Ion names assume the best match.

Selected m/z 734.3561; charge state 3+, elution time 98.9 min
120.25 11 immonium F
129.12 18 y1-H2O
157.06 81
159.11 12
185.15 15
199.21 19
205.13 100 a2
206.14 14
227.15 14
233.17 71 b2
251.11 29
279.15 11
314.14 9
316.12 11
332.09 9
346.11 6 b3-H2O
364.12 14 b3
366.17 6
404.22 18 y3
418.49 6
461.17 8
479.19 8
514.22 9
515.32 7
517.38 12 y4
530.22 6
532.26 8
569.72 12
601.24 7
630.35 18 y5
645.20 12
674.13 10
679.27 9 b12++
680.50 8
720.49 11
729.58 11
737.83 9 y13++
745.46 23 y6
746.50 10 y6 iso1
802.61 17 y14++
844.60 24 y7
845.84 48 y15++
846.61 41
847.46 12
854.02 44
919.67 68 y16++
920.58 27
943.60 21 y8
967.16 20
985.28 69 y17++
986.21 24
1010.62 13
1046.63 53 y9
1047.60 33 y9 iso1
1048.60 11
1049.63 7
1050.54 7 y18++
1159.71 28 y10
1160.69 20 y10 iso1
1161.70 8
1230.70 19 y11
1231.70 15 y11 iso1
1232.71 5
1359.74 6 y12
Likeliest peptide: TMMFSEDEALCVVDLLKEK
P(correct): 99%
Alternative assignments: -
Modifications: none
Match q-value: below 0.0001
Source protein: Kinectin (Ktn1, Q61595)
Residues: 296-314
Measured neutral mass: 2200.046 Da
Order not fixed by the main ion series: K17-K19

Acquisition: Species sampled: Mus musculus. Conditions of this sample: strain: TX1072 female embryonic stem cell line or derived clone; material: embryonic stem cell nuclear extract; extract: anti-FLAG immunoprecipitation, on-bead digest. For digestion, trypsin was used. The peptide ions were fragmented by HCD; the mass spectrometer was Orbitrap Fusion. Fragment tolerance: 0.5 m/z.